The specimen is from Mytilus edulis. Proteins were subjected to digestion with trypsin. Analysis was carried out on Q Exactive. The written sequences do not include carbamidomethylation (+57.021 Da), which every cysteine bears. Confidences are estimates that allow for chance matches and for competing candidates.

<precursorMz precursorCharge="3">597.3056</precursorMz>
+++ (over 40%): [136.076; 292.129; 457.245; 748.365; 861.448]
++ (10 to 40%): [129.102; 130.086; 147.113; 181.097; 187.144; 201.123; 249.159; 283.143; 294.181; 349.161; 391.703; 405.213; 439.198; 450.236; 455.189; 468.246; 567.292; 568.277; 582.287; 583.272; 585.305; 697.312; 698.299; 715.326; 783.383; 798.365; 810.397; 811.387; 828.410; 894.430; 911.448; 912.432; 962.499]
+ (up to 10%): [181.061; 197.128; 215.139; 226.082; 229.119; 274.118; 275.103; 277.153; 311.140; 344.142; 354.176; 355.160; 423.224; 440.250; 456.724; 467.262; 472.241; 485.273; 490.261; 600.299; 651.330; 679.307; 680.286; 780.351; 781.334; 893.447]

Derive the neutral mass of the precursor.
Neutral mass: 1788.895 Da; formula: (m/z − 1.00728) × 3.

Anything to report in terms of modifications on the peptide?
Yes, this peptide has deamidation on N6.

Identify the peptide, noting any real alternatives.
QDKLDN(deam)LTLYQYFK
Confidence in the match: firm, 99%
Lower-ranked matches: none

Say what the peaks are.
129.102 [y1-H2O], 130.086 [y1-NH3], 136.076 [immonium Y], 147.113 [y1], 187.144 [LT-CO internal], 197.128 [LT-H2O internal], 201.123 [LD-CO internal], 215.139 [LT internal], 226.082 [b2-H2O], 229.119 [LD internal], 277.153 [y2-NH3], 283.143 [YF-CO internal], 292.129 [YQ internal], 294.181 [y2], 311.140 [YF internal], 344.142 [LDN(deam) internal], 349.161 [b6-H2O++], 354.176 [b3-H2O], 355.160 [b3-NH3], 405.213 [LYQ internal], 439.198 [QYF internal], 455.189 [YQY internal], 456.724 [b8-NH3++], 457.245 [y3], 467.262 [b4-H2O], 468.246 [b4-NH3], 472.241 [DKLD internal], 485.273 [b4], 567.292 [y4-H2O], 568.277 [y4-NH3], 582.287 [b5-H2O], 583.272 [b5-NH3], 585.305 [y4], 600.299 [b5], 697.312 [b6-H2O], 698.299 [b6-NH3], 715.326 [b6], 748.365 [y5], 810.397 [b7-H2O], 811.387 [b7-NH3], 828.410 [b7], 861.448 [y6], 911.448 [b8-H2O], 912.432 [b8-NH3], 962.499 [y7]

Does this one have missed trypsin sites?
Yes, 1; the enzyme did not cut after K3.

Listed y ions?
y1, y2, y3, y4, y5, y6 and y7.

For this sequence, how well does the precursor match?
That is an error of +0.9 ppm, since the calculated m/z is 597.3051.